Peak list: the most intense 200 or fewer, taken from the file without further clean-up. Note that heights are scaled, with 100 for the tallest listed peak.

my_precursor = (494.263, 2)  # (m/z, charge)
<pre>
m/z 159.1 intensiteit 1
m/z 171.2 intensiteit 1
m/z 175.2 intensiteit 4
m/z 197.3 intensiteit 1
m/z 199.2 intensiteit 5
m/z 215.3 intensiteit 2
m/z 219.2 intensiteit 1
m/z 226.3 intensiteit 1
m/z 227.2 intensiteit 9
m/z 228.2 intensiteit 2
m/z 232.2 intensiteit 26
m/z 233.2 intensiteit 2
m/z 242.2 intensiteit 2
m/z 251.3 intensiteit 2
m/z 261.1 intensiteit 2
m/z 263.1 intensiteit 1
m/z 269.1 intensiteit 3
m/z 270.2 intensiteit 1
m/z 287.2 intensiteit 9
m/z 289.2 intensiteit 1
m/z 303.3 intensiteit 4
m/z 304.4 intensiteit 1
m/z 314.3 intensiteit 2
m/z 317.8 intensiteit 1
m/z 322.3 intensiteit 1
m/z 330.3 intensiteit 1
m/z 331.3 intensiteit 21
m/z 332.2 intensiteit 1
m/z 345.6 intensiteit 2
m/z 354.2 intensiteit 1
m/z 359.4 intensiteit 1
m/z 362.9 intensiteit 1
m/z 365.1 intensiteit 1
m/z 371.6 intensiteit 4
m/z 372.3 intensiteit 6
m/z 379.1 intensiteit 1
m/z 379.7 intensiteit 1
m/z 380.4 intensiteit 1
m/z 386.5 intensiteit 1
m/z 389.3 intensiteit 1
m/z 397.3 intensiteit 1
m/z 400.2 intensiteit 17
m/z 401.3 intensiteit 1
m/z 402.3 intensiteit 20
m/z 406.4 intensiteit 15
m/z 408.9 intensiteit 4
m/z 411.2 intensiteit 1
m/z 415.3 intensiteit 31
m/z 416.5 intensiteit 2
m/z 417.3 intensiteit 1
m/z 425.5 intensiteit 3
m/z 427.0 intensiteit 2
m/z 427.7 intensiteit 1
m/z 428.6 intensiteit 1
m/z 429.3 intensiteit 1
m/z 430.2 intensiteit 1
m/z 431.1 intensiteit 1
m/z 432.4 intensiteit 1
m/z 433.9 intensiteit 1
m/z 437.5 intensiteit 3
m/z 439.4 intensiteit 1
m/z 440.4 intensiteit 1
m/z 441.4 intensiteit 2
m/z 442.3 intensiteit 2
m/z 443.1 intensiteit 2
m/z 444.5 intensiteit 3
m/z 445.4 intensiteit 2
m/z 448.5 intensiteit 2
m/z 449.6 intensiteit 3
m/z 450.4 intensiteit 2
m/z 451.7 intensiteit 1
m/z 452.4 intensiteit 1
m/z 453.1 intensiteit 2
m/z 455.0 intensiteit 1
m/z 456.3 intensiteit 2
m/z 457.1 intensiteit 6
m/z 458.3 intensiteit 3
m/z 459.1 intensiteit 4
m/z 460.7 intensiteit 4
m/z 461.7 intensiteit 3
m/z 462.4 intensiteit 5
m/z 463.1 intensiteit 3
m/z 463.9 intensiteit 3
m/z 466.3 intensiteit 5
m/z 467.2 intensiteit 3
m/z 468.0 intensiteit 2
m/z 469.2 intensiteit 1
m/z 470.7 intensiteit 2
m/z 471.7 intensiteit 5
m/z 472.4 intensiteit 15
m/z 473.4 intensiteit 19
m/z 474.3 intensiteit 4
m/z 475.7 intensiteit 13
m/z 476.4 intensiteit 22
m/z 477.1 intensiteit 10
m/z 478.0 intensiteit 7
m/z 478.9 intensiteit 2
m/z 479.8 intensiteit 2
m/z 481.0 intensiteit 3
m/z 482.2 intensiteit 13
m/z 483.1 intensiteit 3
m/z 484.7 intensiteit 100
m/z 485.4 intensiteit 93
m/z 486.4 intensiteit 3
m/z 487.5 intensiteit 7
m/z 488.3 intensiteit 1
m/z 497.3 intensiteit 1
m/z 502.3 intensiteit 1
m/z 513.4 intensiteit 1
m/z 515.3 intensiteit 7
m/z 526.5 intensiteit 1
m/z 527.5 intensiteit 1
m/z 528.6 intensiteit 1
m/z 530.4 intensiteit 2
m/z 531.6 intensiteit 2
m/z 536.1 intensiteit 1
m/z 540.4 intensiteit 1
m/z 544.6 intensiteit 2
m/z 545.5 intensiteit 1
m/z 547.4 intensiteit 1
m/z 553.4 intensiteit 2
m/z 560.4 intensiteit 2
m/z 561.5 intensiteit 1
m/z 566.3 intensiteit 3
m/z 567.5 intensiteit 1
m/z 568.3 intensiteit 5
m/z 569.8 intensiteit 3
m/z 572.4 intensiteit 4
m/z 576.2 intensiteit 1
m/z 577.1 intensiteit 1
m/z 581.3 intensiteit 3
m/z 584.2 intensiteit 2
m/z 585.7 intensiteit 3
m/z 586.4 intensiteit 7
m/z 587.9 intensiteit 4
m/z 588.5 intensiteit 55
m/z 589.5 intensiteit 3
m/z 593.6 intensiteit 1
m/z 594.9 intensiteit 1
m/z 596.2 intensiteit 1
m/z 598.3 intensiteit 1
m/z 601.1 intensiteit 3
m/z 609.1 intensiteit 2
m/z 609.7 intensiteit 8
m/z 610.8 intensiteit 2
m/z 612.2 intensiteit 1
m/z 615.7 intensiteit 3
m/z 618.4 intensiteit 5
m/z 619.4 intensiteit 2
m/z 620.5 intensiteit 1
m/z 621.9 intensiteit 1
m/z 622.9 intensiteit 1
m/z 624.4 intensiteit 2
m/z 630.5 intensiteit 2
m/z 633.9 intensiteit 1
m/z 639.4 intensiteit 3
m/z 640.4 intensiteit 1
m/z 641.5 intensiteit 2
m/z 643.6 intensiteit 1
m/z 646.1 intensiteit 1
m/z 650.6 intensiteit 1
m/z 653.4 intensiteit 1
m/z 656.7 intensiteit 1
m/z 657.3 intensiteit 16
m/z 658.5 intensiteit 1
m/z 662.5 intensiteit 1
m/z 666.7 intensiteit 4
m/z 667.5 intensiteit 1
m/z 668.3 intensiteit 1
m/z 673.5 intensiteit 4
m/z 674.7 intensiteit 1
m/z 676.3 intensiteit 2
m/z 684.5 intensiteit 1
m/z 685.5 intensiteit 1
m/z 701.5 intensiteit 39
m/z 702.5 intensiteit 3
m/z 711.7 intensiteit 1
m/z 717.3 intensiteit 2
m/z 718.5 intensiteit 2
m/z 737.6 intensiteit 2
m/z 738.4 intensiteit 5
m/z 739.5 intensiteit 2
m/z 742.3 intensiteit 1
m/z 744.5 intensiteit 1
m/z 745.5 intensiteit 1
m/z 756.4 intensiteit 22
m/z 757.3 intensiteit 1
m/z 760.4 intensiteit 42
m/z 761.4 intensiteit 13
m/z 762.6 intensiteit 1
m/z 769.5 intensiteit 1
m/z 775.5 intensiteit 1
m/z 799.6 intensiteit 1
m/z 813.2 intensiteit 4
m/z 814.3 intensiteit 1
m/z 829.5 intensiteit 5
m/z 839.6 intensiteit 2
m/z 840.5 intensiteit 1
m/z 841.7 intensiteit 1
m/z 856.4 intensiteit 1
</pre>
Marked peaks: 175.2 [y1], 232.2 [y2], 331.3 [y3], 402.3 [y4], 473.4 [y5], 588.5 [y6], 701.5 [y7], 829.5 [y8], 415.3 [y8^2], 287.2 [b3], 400.2 [b4], 515.3 [b5], 586.4 [b6], 657.3 [b7], 756.4 [b8], 406.4 [y8-H2O^2], 269.1 [b3-H2O], 568.3 [b6-H2O], 639.4 [b7-H2O], 738.4 [b8-H2O], 372.3 [a4], 485.4 [p-H2O^2], 401.3 [b4+i], 474.3 [y5+i], 589.5 [y6+i], 640.4 [b7-H2O+i], 658.5 [b7+i], 702.5 [y7+i], 757.3 [b8+i]
Likeliest peptide: ASQIDAAVGR
Est. probability: 99%
Calculated monoisotopic mass: 986.5145 Da
Bonds covered: 8 of 9
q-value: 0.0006
Protein: Laminin subunit alpha (CGI_10026821, K1R0Q6)
Species: Magallana gigas
Precursor neutral mass: 986.511 Da

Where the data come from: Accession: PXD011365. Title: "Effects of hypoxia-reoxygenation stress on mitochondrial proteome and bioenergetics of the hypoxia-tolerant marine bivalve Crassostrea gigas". Sample origin: Magallana gigas. The sample: material: gill mitochondria. Digestion enzyme: trypsin. Dissociation method: CID. Fragment m/z values are accurate only to about 0.5.